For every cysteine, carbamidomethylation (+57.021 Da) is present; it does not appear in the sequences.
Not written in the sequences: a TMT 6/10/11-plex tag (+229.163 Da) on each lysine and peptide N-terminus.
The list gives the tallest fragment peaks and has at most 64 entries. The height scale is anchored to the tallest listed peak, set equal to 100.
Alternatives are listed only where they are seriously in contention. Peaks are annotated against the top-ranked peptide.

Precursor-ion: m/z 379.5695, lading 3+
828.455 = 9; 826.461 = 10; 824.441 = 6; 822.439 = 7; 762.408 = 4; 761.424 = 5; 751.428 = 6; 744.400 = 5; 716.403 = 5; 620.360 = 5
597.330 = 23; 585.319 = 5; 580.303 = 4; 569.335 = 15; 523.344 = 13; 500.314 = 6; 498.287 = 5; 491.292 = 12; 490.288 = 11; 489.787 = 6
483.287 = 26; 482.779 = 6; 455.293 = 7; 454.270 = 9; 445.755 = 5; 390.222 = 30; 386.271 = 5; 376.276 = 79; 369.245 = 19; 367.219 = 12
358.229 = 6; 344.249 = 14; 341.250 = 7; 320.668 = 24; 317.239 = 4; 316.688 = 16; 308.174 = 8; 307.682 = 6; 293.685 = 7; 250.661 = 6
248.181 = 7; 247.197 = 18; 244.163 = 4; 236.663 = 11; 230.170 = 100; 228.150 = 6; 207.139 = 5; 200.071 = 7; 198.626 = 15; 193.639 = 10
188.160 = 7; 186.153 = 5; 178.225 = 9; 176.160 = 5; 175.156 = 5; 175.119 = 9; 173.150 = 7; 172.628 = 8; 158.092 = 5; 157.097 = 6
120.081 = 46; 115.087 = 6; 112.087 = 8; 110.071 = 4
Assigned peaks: y1+ +K at 376.276, y2+ +F at 523.344, b3+ +GRG at 500.314, b3++ at 250.661, b5++ +GG at 307.682, b6+ +F at 761.424, y4-NH3+ at 620.360, b3-NH3+ at 483.287, b5-NH3+ at 597.330, b6-NH3+ at 744.400, Imm-R-NH3 at 112.087, Imm-F at 120.081, whole tag at 230.170
Call: GRGGGFK (prob. 0.55); RGGGGFK (prob. 0.30)

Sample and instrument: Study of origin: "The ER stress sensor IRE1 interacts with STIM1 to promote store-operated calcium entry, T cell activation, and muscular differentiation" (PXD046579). Sample from Mus musculus. Sample details: strain: mouse embryonic fibroblasts; material: cells; medium: 25 mM glucose medium; extract: Fe-NTA phosphopeptide enrichment; mixed genotypes: IRE1 knockout and IRE1 knockout with IRE1-HA re-expression. Peptides were generated by digestion with trypsin. The mass spectrometer used was Orbitrap Fusion Lumos, with HCD as the fragmentation method.